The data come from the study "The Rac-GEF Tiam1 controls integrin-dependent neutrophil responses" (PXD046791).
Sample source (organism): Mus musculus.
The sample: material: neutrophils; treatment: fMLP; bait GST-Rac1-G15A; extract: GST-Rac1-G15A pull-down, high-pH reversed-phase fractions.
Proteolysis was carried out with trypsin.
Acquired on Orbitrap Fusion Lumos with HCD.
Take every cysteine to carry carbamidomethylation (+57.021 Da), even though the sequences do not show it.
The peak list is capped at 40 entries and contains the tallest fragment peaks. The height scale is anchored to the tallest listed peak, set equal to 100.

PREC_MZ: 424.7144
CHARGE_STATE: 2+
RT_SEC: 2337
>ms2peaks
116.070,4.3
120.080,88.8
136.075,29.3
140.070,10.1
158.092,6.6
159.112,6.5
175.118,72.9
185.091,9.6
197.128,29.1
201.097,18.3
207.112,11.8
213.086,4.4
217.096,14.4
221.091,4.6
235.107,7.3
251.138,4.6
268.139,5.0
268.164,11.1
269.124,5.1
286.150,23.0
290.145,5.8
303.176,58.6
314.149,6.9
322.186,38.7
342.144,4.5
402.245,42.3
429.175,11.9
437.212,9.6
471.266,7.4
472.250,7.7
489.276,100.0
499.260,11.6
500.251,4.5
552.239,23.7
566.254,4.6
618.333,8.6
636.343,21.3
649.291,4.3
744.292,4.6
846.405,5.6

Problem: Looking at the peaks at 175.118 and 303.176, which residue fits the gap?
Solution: Here the gap is 128.058, a match for glutamine (Q) with its residue mass of 128.059.

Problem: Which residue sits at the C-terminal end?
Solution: R, arginine.

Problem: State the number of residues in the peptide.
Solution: 7 residues in total.

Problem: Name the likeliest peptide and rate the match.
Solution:
1. [Gln->pyro-Glu]-QTFSVQR, very high, 99%

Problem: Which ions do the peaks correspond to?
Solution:
imm F	120.080
y1-NH3	158.092
y1	175.118
a2	185.091
int FS-CO	207.112
b2	213.086
int FS-H2O	217.096
int FS	235.107
y2-NH3	286.150
y2	303.176
b3-H2O	342.144
y3	402.245
b4-H2O	429.175
y4-H2O	471.266
y4-NH3	472.250
y4	489.276
y5-H2O	618.333
y5	636.343

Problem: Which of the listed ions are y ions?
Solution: y1, y2, y3, y4 and y5.

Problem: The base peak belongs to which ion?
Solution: For m/z 489.276, the assignment is y4: the last 4 residues (SVQR), charge 1+.

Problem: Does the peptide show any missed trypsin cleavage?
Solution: It has none.